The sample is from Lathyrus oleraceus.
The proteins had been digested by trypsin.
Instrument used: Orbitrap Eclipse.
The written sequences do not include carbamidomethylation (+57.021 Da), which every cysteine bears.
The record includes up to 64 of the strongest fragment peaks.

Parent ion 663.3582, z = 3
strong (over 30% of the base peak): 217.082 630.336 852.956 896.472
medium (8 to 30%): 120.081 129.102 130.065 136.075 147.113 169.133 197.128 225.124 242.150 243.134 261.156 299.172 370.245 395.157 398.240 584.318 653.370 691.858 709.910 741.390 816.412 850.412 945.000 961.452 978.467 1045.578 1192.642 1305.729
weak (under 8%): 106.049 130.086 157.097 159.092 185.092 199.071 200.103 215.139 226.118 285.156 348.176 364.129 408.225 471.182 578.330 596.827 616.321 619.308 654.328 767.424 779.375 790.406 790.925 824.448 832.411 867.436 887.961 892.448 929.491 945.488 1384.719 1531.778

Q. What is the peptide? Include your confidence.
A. VPSGNDILFVRPDAVFNK (confidence 99%)

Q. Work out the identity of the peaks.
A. 120.081 -> imm. F, 129.102 -> y(1)-H2O, 130.086 -> y(1)-NH3, 147.113 -> y(1), 169.133 -> a(2), 197.128 -> b(2), 261.156 -> y(2), 408.225 -> y(3), 471.182 -> internal PSGND, 578.330 -> y(5), 596.827 -> y(10)++, 630.336 -> y(17)+++, 653.370 -> y(11)++, 709.910 -> y(12)++, 741.390 -> b(14)++, 767.424 -> y(13)++, 790.406 -> y(7), 790.925 -> b(15)++, 824.448 -> y(14)++, 852.956 -> y(15)++, 887.961 -> y(16)-NH3++, 896.472 -> y(16)++, 929.491 -> y(8)-NH3, 945.000 -> y(17)++, 1045.578 -> y(9), 1192.642 -> y(10), 1305.729 -> y(11)